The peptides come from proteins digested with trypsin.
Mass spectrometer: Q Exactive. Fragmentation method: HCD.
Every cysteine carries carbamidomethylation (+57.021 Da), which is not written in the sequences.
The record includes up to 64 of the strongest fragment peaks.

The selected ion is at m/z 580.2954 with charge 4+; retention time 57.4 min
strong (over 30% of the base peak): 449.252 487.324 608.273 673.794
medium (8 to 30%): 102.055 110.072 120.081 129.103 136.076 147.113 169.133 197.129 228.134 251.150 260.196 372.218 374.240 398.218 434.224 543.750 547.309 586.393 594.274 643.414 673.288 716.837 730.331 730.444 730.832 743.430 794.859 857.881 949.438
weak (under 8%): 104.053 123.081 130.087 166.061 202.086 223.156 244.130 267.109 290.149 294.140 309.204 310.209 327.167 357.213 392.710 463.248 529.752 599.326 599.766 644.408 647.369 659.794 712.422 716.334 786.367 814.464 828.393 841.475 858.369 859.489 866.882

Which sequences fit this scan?
1) TREGNDLYHEMIESGVINLK (90%)

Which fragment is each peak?
102.06 [Imm-E], 104.05 [Imm-M], 110.07 [Imm-H], 129.10 [y1-18], 130.09 [y1-17], 136.08 [Imm-Y], 147.11 [y1], 228.13 [int. IN], 244.13 [int. SGV], 260.20 [y2], 267.11 [int. HE], 357.21 [y3-17], 374.24 [y3], 487.32 [y4], 543.75 [b9^2+], 586.39 [y5], 599.77 [b10-17^2+], 608.27 [b10^2+], 643.41 [y6], 673.29 [b6], 673.79 [b11^2+], 730.33 [b12^2+], 730.44 [y7], 730.83 [b12^2+ iso1], 786.37 [b7], 794.86 [b13^2+], 841.48 [y8-18], 857.88 [b15-18^2+], 858.37 [b15-17^2+], 859.49 [y8], 866.88 [b15^2+], 949.44 [b8]

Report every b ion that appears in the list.
b6, b7, b8, b9, b10, b11, b12, b13 and b15.

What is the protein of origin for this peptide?
ATP synthase F(1) complex catalytic subunit beta, mitochondrial (Atp5f1b, P56480), residues 240 to 259.

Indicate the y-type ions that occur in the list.
y1, y2, y3, y4, y5, y6, y7 and y8.